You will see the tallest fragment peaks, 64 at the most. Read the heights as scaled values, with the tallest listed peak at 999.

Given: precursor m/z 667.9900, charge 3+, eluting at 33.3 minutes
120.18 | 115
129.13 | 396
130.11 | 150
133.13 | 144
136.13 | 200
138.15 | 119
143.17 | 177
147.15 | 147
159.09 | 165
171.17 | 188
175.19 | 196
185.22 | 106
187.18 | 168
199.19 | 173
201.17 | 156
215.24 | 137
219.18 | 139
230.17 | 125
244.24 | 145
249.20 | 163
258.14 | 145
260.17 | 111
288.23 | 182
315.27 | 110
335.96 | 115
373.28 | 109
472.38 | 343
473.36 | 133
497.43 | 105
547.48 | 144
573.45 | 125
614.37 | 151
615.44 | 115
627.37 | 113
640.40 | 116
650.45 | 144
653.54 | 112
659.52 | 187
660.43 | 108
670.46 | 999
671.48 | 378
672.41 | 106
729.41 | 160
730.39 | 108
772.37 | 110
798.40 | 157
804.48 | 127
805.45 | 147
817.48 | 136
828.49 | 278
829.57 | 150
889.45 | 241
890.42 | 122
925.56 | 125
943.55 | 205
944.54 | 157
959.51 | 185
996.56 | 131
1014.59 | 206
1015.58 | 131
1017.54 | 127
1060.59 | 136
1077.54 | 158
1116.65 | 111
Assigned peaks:
* 175.19 = y1
* 472.38 = y4
* 573.45 = y5
* 670.46 = y6
* 335.96 = y6(2+)
* 828.49 = y8
* 943.55 = y9
* 1014.59 = y10
* 187.18 = b2
* 315.27 = b3
* 614.37 = b6
* 729.41 = b7
* 889.45 = b8
* 805.45 = b16-H2O(2+)
* 159.09 = a2
* 473.36 = y4 isotope
* 671.48 = y6 isotope
* 829.57 = y8 isotope
* 890.42 = b8 isotope
* 944.54 = y9 isotope
* 1015.58 = y10 isotope
Sequence: GEKADLDC(cam)VADGTPTPTVR [near certain]
Mods: carbamidomethylation on C8; Calculated mass: 2000.9473 Da; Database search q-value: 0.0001; Protein: Uncharacterized protein (A0A913Y2I3); Residues: 312-330; Protein's organism: Exaiptasia diaphana; Measured neutral mass: 2000.948 Da; Order not fixed by the main ion series: G1-E2, A4-L6, G12-T13, P16-V18

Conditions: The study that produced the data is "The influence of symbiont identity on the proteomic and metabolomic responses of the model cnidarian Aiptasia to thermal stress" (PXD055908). Sample from Exaiptasia diaphana. Sample conditions: material: host tissue fraction (symbionts removed). Proteolytic enzyme: trypsin. Measured on Orbitrap Fusion Lumos (HCD). Expect fragment mass errors of up to 0.5 m/z.